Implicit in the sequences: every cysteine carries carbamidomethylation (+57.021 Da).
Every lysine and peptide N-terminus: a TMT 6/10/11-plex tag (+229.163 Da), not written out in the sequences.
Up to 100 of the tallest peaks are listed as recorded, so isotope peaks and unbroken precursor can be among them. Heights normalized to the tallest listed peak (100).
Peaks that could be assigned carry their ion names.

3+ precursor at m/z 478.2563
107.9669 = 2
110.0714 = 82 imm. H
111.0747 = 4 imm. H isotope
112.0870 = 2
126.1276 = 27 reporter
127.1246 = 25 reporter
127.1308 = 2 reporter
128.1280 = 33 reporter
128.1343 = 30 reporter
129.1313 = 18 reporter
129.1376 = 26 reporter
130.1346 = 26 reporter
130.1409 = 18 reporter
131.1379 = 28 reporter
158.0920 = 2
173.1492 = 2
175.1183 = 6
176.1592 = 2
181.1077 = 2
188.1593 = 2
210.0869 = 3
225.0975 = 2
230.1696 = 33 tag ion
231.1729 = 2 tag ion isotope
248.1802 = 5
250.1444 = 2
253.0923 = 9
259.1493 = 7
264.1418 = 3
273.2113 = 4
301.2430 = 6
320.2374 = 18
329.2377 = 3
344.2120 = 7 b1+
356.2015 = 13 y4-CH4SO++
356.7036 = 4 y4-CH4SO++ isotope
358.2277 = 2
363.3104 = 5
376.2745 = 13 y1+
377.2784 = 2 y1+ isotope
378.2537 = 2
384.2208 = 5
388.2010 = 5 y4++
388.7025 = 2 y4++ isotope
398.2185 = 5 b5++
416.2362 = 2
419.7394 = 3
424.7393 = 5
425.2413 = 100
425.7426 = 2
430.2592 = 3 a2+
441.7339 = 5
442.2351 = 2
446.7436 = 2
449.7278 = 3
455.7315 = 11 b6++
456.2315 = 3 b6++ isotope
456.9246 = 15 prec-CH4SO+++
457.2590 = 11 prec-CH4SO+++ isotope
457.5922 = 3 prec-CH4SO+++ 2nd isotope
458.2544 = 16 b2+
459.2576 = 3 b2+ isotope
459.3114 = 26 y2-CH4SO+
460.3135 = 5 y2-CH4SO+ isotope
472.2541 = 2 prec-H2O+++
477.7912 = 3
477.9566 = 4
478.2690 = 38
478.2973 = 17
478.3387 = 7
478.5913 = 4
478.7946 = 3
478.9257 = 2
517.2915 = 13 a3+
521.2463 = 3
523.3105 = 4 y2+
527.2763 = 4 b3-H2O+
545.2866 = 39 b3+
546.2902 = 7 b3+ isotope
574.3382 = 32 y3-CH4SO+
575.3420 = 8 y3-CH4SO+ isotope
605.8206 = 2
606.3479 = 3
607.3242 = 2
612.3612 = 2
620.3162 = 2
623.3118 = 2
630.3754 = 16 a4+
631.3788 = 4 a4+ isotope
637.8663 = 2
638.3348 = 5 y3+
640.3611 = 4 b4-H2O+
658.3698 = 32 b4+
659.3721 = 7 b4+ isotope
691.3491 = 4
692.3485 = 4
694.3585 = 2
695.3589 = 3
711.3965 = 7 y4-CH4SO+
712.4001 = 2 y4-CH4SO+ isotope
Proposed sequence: NNSLHDM(+15.99)K
Probability correct: 99%
Elemental formula: C54[13C]8H103N15[15N]2O19S
Share of listed intensity explained: 68%
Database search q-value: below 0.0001
Observed mass: 1431.747 Da

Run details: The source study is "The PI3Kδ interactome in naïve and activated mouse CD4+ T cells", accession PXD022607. Sample origin: Mus musculus. Recorded for this sample: material: CD4+ T cell blasts; extract: streptavidin affinity purification; mixed: p110δ-AviTag vs control pull-down, unstimulated vs TCR-stimulated. The enzyme used for digestion was trypsin. These are HCD spectra acquired on Q Exactive Plus.